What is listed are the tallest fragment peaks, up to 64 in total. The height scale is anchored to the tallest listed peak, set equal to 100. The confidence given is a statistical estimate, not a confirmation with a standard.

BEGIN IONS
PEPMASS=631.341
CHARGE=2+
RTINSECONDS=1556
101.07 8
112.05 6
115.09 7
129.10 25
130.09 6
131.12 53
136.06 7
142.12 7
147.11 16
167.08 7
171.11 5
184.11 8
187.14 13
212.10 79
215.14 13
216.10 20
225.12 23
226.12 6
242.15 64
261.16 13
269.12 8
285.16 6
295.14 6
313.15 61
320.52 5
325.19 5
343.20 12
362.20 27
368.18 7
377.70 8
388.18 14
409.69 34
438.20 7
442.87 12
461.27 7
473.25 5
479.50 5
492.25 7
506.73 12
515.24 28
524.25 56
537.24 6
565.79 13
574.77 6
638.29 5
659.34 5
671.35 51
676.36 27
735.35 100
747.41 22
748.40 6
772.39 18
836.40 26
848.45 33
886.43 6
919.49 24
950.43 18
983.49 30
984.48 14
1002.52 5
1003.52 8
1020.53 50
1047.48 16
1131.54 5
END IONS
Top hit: LQTATASQVTNK (very high)
Modifications: none
Formula: C52H92N16O20
Monoisotopic mass: 1260.6674 Da
Bonds covered: 9 of 11
Precursor neutral mass: 1260.667 Da
Residues whose order the peaks leave open: L1-Q2, S7-Q8
Assigned peaks:
m/z 101.07: Imm-Q
m/z 129.10: y1-H2O+
m/z 130.09: y1-NH3+
m/z 147.11: y1+
m/z 225.12: b2-NH3+
m/z 242.15: b2+
m/z 261.16: y2+
m/z 325.19: b3-H2O+
m/z 343.20: b3+
m/z 362.20: y3+
m/z 461.27: y4+
m/z 565.79: y11-H2O++
m/z 659.34: y6-NH3+
m/z 676.36: y6+
m/z 747.41: y7+
m/z 848.45: y8+
m/z 919.49: y9+
m/z 1002.52: y10-H2O+
m/z 1020.53: y10+

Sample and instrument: Sample origin: Drosophila melanogaster. The peptides result from digestion with trypsin. The fragmentation method was HCD, and the measurements were made on Q Exactive.